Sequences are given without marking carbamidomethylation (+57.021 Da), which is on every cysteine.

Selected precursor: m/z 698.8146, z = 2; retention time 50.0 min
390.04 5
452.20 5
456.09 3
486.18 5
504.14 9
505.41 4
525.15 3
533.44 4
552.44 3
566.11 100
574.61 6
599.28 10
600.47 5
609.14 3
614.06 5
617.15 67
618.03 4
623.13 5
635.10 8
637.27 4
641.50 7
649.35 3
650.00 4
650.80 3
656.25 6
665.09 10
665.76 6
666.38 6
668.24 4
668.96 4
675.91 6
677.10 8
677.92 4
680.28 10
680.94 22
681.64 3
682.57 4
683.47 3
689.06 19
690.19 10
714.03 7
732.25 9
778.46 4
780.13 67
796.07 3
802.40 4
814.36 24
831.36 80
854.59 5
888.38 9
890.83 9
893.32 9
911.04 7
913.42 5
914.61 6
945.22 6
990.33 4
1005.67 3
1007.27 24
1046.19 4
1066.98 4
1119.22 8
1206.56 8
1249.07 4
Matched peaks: 452.20 y5+ | 566.11 y7+ +GG | 665.09 y8+ +V | 780.13 y9+ +D | 893.32 y10+ +I | 1007.27 y11+ +N | 390.04 b3+ +EFL | 504.14 b4+ +N | 617.15 b5+ +I | 732.25 b6+ +D | 831.36 b7+ +V | 888.38 b8+ +G | 1206.56 b12+ | 990.33 y11-NH3+ | 486.18 b4-H2O+ | 599.28 b5-H2O+ | 814.36 b7-NH3+ | 600.47 b5-H2O+ M+1 | 618.03 b5+ M+1
Best candidate: EFLNIDVGGSSSGD (confidence 0.99)
Modified residues: none; Chemical formula: C58H89N15O25; Calculated mass: 1395.6154 Da; Bonds covered: 8 of 13; Source protein: ADP/ATP translocase 4 (Slc25a31, Q3V132); Taxon: Mus musculus; Order not fixed by the main ion series: E1-L3, G13-D14

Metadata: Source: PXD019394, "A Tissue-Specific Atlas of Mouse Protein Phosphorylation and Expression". Species sampled: Mus musculus. Sample conditions: run type: fraction series; material: testis; extract: phosphopeptides, SCX-IMAC enrichment; fraction: 3. Peptides were produced with trypsin as the protease. Precursors were fragmented using CID; instrument: LTQ Orbitrap. Fragment masses are of low resolution, good to about 0.5 m/z.